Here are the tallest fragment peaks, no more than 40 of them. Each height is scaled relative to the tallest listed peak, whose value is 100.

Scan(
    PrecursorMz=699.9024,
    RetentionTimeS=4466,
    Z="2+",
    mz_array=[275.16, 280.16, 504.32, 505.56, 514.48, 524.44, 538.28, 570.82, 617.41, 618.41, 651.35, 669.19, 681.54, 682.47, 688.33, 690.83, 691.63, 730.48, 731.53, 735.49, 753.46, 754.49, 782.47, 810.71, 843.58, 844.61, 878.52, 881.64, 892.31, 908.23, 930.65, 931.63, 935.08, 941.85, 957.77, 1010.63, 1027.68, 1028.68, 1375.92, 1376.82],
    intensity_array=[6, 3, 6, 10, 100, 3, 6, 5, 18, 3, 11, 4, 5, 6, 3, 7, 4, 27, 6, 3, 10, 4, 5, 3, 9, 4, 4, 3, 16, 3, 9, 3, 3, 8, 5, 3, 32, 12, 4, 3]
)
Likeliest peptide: (pyro)-QFIPSIILNDKK (very strong)
Elemental formula: C66H107N15O18
Matched intensity: 74%
Bonds covered: 8 of 11
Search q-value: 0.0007
Source protein: Histidine biosynthesis bifunctional protein HisIE (hisI, A0A1M5ZGB8)
Location: 4-15
Species: Butyrivibrio fibrisolvens
Observed mass: 1397.790 Da
Stretches of unproven order: Q1-F2, N9-D10
Labelled peaks: 275.16 is y2 | 504.32 is y4 | 505.56 is y9-H2O^2 | 514.48 is y9^2 | 538.28 is b5-H2O | 570.82 is y10^2 | 617.41 is y5 | 618.41 is y5+i | 651.35 is b6-H2O | 730.48 is y6 | 731.53 is y6+i | 782.47 is b7 | 843.58 is y7 | 844.61 is y7+i | 878.52 is b8-NH3 | 930.65 is y8 | 931.63 is y8+i | 1010.63 is y9-NH3 | 1027.68 is y9 | 1028.68 is y9+i

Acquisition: Sample details: medium: YCFA medium. Digestion: trypsin. These are CID spectra. MS2 resolution: low (0.5 m/z tolerance).